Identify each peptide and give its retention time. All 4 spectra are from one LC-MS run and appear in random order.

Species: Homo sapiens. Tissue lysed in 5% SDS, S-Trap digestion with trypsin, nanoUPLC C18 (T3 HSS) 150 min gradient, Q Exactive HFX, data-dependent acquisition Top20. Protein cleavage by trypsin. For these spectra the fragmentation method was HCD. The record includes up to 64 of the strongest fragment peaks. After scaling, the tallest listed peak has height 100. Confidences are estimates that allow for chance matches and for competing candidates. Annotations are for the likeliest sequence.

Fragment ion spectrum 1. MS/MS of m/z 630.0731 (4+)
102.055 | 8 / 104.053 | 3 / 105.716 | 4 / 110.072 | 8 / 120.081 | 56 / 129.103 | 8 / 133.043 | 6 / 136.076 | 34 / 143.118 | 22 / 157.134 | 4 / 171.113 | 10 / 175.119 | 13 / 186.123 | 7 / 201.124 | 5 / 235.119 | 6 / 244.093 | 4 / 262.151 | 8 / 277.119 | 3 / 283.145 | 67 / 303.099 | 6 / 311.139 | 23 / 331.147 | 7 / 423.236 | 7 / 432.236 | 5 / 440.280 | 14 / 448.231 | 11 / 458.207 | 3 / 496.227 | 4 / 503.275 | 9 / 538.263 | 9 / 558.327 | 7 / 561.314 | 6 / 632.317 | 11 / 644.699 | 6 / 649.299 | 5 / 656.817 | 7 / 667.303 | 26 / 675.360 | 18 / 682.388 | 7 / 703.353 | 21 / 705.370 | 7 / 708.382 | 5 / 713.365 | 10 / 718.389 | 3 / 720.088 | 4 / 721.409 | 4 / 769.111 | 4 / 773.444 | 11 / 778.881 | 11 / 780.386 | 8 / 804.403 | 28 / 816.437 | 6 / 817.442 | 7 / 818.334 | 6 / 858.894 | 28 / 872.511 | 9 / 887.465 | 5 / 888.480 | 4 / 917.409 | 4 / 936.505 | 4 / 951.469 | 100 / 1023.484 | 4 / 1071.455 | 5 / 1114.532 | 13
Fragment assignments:
102.055 immonium E
110.072 immonium H
120.081 immonium F
175.119 y1
235.119 b2
331.147 b3-H2O
423.236 y3
496.227 b4
538.263 y4
632.317 b11-NH3²⁺
649.299 y5-H2O
667.303 y5
708.382 b6
780.386 y6
936.505 b8
1023.484 y8
Potential peptides:
#1 HPNFLVVEKDTTINEIEDTFR: 99%
Recorded at 153.5 min

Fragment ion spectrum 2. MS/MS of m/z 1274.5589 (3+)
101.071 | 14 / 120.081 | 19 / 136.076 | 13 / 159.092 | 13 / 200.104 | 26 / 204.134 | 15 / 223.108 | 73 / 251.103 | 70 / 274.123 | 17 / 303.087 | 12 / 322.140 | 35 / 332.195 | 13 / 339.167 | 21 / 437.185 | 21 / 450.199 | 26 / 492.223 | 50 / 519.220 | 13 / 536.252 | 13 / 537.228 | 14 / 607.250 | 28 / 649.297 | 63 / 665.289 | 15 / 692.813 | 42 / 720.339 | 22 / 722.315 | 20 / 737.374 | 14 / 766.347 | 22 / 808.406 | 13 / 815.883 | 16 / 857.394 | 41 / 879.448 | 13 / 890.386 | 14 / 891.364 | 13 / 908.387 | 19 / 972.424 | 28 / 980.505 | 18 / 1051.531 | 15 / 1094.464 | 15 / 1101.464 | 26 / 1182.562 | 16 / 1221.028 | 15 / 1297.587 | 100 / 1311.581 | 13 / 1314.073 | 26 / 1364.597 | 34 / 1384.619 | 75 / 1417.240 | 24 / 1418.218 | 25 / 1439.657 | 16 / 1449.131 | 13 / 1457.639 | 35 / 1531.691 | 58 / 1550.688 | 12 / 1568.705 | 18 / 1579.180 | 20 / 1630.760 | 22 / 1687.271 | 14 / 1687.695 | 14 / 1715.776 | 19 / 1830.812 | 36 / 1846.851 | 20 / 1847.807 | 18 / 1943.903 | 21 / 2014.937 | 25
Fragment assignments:
101.071 immonium Q
120.081 immonium F
136.076 immonium Y
159.092 immonium W
200.104 int AQ
204.134 y2
223.108 a2
251.103 b2
322.140 b3
332.195 y4
450.199 b4
492.223 y5
519.220 b5-H2O
537.228 b5
607.250 y6
649.297 y12²⁺
665.289 b6
692.813 y13²⁺
720.339 y7
722.315 b7
766.347 y14²⁺
815.883 y15²⁺
857.394 y8
890.386 b8-H2O
891.364 b8-NH3
908.387 b8
972.424 y9
1094.464 b9
1101.464 y10
1297.587 y12
1314.073 y24²⁺
1364.597 y25²⁺
1384.619 y13
1449.131 y26-NH3²⁺
1457.639 y26²⁺
1531.691 y14
1550.688 y27²⁺
1579.180 y28²⁺
1630.760 y15
Potential peptides:
#1 SYAQSQGWWTGEGEFNFSEVFSPVEDHLDC[Carbamidomethyl]GAGK: 99%
Recorded at 173.2 min

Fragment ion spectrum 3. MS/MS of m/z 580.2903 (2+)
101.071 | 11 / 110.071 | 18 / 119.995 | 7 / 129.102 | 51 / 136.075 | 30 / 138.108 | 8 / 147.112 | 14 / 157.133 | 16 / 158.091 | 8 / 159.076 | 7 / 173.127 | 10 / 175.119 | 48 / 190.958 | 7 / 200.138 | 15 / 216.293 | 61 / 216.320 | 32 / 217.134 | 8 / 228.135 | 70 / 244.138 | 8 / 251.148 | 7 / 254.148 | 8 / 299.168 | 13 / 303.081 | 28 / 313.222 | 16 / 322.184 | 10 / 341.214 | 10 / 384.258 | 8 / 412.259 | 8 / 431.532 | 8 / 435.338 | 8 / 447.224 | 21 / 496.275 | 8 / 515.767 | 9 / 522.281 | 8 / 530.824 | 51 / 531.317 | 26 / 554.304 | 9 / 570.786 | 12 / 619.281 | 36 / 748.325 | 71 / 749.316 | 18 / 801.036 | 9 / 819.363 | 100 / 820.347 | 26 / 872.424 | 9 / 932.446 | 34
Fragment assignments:
101.071 a2
158.091 y1-NH3
159.076 int AS
175.119 y1
200.138 a3
228.135 b3
244.138 y2-H2O
313.222 a4
341.214 b4
412.259 b5
619.281 y6
748.325 y7
819.363 y8
932.446 y9
Potential peptides:
#1 AGVLAEGDNASR: 99%
Recorded at 37.8 min

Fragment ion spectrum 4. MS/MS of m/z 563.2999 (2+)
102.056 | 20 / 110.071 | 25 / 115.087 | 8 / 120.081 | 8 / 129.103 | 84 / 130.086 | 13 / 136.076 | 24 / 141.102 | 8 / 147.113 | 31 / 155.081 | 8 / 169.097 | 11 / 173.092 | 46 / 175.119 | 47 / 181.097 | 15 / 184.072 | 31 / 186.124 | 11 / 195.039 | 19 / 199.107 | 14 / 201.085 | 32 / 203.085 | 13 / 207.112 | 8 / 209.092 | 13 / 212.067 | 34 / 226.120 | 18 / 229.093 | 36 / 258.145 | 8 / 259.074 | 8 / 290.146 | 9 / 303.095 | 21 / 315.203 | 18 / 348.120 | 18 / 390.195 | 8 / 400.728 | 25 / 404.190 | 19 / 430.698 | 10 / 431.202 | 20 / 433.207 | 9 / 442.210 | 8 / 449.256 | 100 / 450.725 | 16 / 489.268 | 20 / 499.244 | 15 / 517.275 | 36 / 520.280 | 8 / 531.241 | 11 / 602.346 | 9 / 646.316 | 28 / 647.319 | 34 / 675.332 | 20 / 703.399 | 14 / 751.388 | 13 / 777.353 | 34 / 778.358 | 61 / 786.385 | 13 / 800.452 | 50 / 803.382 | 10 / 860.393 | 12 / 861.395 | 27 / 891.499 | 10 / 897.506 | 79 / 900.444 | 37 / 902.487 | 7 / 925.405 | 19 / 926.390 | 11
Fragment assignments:
129.103 y1-H2O
130.086 y1-NH3
147.113 y1
212.067 b2-NH3
229.093 b2
390.195 y3
400.728 y7²⁺
449.256 y8²⁺
489.268 y4
602.346 y5
703.399 y6
800.452 y7
897.506 y8
Potential peptides:
#1 NNPPTIVQDK: 99%
Probably mixed in: AEM[Oxidation]MELNDR, 2+, precursor 562.74. Ions: y1 175.119, b2 201.085, y2 290.146, b3 348.120, y3 404.190, y4 517.275, y5 646.316, y6 777.353
Recorded at 42.5 min